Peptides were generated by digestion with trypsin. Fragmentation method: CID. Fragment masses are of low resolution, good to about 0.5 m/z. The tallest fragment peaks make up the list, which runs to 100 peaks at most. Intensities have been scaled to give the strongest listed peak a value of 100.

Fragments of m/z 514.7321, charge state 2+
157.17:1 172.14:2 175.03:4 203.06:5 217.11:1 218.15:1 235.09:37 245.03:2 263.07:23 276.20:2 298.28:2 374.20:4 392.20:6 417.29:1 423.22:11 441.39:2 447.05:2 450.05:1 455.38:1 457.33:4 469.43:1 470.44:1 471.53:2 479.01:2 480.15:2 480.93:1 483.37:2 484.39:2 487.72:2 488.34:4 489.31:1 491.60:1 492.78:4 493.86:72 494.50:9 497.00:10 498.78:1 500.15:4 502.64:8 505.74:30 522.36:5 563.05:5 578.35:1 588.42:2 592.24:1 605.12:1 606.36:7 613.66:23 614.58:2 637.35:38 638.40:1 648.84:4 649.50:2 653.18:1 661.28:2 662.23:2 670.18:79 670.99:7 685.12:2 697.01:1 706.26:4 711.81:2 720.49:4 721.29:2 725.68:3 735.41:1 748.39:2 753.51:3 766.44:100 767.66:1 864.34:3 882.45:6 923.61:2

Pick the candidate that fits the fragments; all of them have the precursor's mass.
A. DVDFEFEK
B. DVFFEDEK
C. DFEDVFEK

C: DFEDVFEK. Matched ions (b and y): 6 for A, 5 for B and 11 for C.

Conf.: confident
Fragment annotation: a2 = 235.09 | b2 = 263.07 | y2 = 276.20 | b3-18 = 374.20 | b3 = 392.20 | y3 = 423.22 | y7(2+) = 457.33 | p-18(2+) = 505.74 | y4 = 522.36 | b5 = 606.36 | y5 = 637.35 | y5 13C = 638.40 | y6-18 = 748.39 | b6 = 753.51 | y6 = 766.44 | b7-18 = 864.34 | b7 = 882.45